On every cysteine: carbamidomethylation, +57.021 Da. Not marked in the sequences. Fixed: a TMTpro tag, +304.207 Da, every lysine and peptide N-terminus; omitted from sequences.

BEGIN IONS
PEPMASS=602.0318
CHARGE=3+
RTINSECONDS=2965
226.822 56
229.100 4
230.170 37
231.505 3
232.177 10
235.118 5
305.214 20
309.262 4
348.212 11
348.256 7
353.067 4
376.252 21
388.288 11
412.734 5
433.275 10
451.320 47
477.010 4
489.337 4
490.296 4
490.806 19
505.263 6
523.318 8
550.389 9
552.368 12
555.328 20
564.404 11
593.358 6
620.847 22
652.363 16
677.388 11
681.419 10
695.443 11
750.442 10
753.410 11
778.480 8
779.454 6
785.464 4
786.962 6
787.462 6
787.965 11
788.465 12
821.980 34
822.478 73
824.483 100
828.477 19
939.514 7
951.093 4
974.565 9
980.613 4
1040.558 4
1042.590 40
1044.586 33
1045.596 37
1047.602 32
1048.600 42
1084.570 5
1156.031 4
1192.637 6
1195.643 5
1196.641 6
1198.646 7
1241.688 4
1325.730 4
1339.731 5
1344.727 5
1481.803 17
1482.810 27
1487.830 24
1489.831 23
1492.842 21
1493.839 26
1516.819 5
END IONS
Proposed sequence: QKDEMIK
P(correct): 99%
Other candidates: n/a
Formula: C61[13C]21H141N13[15N]6O22S
Theoretical neutral mass: 1803.0746 Da
Error: -0.6 ppm
Intensity explained: 25%
Bond coverage: 6 of 6
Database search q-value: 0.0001
Protein: imidazole glycerol-phosphate synthase (hisF, Q6MME3)
Position in protein: 248-254
Species: Bdellovibrio bacteriovorus
Observed mass: 1803.074 Da
Residues the ladder does not order: none
Peak labels:
  451.320 y1
  564.404 y2
  695.443 y3
  824.483 y4
  939.514 y5
  433.275 b1
  490.806 b3++
  555.328 b4++
  620.847 b5++
  677.388 b6++
  305.214 cleaved tag

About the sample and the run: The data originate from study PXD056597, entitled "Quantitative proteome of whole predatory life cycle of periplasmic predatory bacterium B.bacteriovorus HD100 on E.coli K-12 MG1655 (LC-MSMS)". Taxonomy: Bdellovibrio bacteriovorus HD100. Recorded for this sample: strain: HD100 and K-12 MG1655; material: cell pellet; genotype: wild type; medium: Ca/HEPES buffer. The protease here was trypsin. Data were collected on Orbitrap Fusion Lumos.